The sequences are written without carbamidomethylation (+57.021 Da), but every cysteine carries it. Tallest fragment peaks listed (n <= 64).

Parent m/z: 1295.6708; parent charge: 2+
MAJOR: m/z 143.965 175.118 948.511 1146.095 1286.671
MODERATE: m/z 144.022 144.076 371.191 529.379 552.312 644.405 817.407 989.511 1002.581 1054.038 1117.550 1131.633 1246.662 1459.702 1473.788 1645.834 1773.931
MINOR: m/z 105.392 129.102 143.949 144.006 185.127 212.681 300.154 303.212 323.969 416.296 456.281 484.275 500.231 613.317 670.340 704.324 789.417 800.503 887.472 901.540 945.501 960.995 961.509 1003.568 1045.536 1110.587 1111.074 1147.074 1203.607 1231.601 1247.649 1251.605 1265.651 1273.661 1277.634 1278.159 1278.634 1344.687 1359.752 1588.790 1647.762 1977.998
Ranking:
1. ALDALEGFKGDNIDETTGVDIIKR, probability 0.99
Chemical formula: C112H184N30O40; Mass error: -0.6 ppm; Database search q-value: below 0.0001; Organism: Bacteroides intestinalis; Precursor neutral mass: 2589.327 Da
Assignments:
y1 175.12
y2 303.21
y3 416.30
y4 529.38
y5 644.41
y7 800.50
y8 901.54
y9 1002.58
y10 1131.63
y11 1246.66
y12 1359.75
y13 1473.79
y15 1645.83
y16 1773.93
y16++ 887.47
y17++ 961.00
y18 1978.00
y18++ 989.51
y19++ 1054.04
y20++ 1110.59
y21++ 1146.10
y22++ 1203.61
b2 185.13
b3 300.15
b4 371.19
b5 484.28
b6 613.32
b7 670.34
b8 817.41
b9 945.50
b11 1117.55
b12 1231.60
b13 1344.69
b14 1459.70
a5 456.28
a8 789.42
parent-H2O++ 1286.67

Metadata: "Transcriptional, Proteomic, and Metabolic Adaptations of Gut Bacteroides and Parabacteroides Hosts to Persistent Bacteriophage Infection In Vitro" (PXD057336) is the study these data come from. Digest: trypsin. These are HCD spectra acquired on Orbitrap Exploris 480.